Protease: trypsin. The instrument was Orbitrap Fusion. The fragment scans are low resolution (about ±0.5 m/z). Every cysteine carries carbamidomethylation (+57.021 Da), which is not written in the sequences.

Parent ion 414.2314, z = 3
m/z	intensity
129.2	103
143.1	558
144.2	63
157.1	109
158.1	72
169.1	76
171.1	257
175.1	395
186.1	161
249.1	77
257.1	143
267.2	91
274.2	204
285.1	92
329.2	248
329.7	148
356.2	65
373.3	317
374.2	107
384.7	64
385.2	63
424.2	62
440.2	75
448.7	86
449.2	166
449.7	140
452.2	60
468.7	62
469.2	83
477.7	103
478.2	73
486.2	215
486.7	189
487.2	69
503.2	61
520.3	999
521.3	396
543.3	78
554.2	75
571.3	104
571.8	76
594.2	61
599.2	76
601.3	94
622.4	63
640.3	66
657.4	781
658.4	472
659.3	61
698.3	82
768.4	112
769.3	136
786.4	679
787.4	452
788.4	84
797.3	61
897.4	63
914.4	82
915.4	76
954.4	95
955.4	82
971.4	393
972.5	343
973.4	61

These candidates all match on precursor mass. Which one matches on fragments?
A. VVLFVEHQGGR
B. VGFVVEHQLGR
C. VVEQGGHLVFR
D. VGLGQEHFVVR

Answer: D
A count of matched b and y ions gives 4 for A, 8 for B, 3 for C and 13 for D.

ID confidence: 0.99
Peak labels:
- 157.1: b2
- 175.1: y1
- 257.1: y2-NH3
- 274.2: y2
- 329.2: y5^2
- 356.2: y3-NH3
- 373.3: y3
- 374.2: y3 M+1
- 384.7: y6-H2O^2
- 448.7: y7-H2O^2
- 477.7: y8-NH3^2 or y8-H2O^2
- 486.2: y8^2
- 503.2: y4-NH3
- 520.3: y4
- 521.3: y4 M+1
- 543.3: y9^2
- 571.3: y10^2
- 640.3: y5-NH3
- 657.4: y5
- 768.4: y6-H2O
- 786.4: y6
- 897.4: y7-NH3
- 914.4: y7
- 954.4: y8-NH3
- 971.4: y8